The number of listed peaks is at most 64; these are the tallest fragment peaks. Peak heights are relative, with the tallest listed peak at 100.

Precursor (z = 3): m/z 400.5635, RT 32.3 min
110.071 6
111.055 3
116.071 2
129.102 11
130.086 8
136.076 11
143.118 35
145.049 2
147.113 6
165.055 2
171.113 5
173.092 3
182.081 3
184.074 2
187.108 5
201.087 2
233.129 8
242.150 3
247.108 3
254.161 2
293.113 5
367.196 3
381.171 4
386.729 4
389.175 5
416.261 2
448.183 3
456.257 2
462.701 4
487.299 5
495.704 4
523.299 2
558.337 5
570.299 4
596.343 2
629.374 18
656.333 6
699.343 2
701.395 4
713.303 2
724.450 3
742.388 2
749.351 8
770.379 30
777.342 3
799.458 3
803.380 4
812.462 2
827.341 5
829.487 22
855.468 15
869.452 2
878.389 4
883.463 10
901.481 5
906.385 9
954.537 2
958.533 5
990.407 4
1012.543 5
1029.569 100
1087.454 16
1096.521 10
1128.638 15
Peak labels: y1 = 147.113; y7 = 829.487; y8 = 958.533; y9 = 1029.569; y10 = 1128.638; b2 = 171.113; b3 = 242.150; y1-H2O = 129.102; y1-NH3 = 130.086; y7-NH3 = 812.462; y9-NH3 = 1012.543; a2 = 143.118; int AE-CO = 173.092; int AE = 201.087; int AEVR = 456.257
Candidate sequences:
#1 AVAEVRAENLK (secure)
Mods: none
Formula: C51H90N16O17
Calculated mass: 1198.6670 Da
Precursor mass error: +1.4 ppm
Share of listed intensity explained: 45%
Bond coverage: 5 of 10
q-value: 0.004
Measured neutral mass: 1198.669 Da
Residues the ladder does not order: V5-L10
Probably mixed in: LPYNHQHEY (3+), giving y1 = 182.081; y3 = 448.183; y5 = 713.303; y6 = 827.341; y7 = 990.407; y8 = 1087.454

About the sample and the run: The origin of the sample is Homo sapiens. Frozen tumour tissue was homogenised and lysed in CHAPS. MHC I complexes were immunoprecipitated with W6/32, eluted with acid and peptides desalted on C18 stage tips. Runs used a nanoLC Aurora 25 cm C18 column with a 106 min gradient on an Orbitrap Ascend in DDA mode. Experimental condition: material: primary tumor tissue (colon); clinical group: colorectal adenocarcinoma; extract: HLA class I peptides (W6/32 immunoprecipitation). Measurement was carried out with no protease digestion. Mass spectrometer used: Orbitrap Ascend.